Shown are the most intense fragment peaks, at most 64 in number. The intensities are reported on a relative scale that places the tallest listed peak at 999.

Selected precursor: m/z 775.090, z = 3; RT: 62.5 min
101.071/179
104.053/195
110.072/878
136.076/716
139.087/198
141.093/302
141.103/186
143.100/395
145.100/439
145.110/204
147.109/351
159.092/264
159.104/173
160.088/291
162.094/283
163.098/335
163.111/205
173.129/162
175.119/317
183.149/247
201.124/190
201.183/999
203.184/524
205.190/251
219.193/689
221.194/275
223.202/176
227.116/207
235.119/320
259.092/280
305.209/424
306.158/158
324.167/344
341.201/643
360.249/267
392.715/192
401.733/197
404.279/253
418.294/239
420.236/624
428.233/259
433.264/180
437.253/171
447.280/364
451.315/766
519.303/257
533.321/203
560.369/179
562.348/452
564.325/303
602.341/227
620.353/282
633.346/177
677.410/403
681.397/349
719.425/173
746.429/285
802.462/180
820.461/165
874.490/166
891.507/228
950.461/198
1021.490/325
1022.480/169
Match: [+304.2054]-DVTVTAIGIGDMFHE[-18.0106]K[+304.2054] (90%)
PTMs: an iTRAQ 8-plex tag on the N-terminus, dehydration on E15 and an iTRAQ 8-plex tag on K16
Share of listed intensity explained: 29%
Bonds covered: 8 of 15
Source protein: Collagen alpha-2(VI) chain (COL6A2, P12110)
Location: 751-766
Taxon: Homo sapiens
Assigned peaks:
101.071/179 [n/a]
104.053/195 [immonium M]
110.072/878 [immonium H]
136.076/716 [n/a]
139.087/198 [n/a]
141.093/302 [n/a]
141.103/186 [n/a]
143.100/395 [n/a]
145.100/439 [n/a]
145.110/204 [n/a]
147.109/351 [n/a]
159.092/264 [n/a]
159.104/173 [n/a]
160.088/291 [n/a]
162.094/283 [n/a]
163.098/335 [n/a]
163.111/205 [n/a]
173.129/162 [n/a]
175.119/317 [n/a]
183.149/247 [n/a]
201.124/190 [n/a]
201.183/999 [n/a]
203.184/524 [n/a]
205.190/251 [n/a]
219.193/689 [n/a]
221.194/275 [n/a]
223.202/176 [n/a]
227.116/207 [n/a]
235.119/320 [n/a]
259.092/280 [n/a]
305.209/424 [intact tag]
306.158/158 [n/a]
324.167/344 [n/a]
341.201/643 [y3-H2O(2+)]
360.249/267 [n/a]
392.715/192 [n/a]
401.733/197 [n/a]
404.279/253 [n/a]
418.294/239 [n/a]
420.236/624 [b1]
428.233/259 [n/a]
433.264/180 [n/a]
437.253/171 [n/a]
447.280/364 [n/a]
451.315/766 [y1]
519.303/257 [b2]
533.321/203 [n/a]
560.369/179 [n/a]
562.348/452 [y2]
564.325/303 [n/a]
602.341/227 [b3-H2O]
620.353/282 [b3]
633.346/177 [n/a]
677.410/403 [n/a]
681.397/349 [y3-H2O]
719.425/173 [b4]
746.429/285 [n/a]
802.462/180 [b5-H2O]
820.461/165 [b5]
874.490/166 [n/a]
891.507/228 [b6]
950.461/198 [n/a]
1021.490/325 [n/a]
1022.480/169 [n/a]

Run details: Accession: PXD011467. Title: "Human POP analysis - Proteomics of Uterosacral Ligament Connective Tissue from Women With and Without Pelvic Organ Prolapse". Organism(s): Homo sapiens. The sample: material: uterosacral ligament connective tissue. The enzyme used for digestion was trypsin. The data come from Q Exactive.